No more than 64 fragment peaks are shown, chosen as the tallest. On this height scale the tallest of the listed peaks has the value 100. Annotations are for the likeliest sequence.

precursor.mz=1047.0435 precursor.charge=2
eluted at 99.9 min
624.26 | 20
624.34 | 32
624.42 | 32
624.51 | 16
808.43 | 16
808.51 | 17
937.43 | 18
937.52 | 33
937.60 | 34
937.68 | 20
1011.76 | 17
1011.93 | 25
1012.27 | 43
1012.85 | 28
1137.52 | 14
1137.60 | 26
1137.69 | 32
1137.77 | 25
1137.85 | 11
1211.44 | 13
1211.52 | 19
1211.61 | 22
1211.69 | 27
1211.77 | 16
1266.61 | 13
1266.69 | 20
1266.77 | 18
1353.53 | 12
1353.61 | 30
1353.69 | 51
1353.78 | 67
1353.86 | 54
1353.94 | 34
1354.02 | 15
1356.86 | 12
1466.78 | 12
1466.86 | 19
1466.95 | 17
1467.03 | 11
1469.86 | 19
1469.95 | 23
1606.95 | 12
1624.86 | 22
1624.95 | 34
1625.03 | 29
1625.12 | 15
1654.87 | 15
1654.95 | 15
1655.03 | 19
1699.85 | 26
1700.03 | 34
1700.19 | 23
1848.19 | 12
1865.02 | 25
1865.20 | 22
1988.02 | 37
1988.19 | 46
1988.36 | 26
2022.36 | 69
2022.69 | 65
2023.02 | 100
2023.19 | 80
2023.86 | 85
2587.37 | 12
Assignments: [(624.34, "y5+"), (808.51, "y7+"), (937.60, "y8+"), (1137.69, "y10+"), (1266.69, "y11+"), (1353.78, "y12+"), (1356.86, "b13+"), (1466.86, "y13+"), (1469.95, "b14+"), (1606.95, "y15-H2O+"), (1624.95, "y15+"), (1700.03, "b16-H2O+"), (1848.19, "y17-H2O+")]
Likeliest peptide: LNQIGTLSETVEAITM(+15.99)TQK (good)
PTMs: oxidation on M16
Mass error: +0.1 ppm
Bond coverage: 9 of 18
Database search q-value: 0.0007
Protein match: Enolase (eno, Q6MTZ2)
Observed mass: 2092.072 Da

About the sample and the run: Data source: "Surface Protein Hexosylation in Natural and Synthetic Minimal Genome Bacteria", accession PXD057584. The study covers Mycoplasmoides genitalium G37 and Mycoplasma mycoides subsp. capri str. GM12. Experimental condition: strain: JCVI-Syn3A; material: membrane-enriched cell fraction; genotype: synthetic minimal genome; medium: SP4 medium with 3 mg/mL maltose; time: stationary phase; extract: trypsin/Lys-C digest, C18 cleanup. The peptides result from digestion with trypsin. Data were collected on LTQ Orbitrap Velos Pro. Fragments were measured at unit resolution, so match them within 0.5 m/z.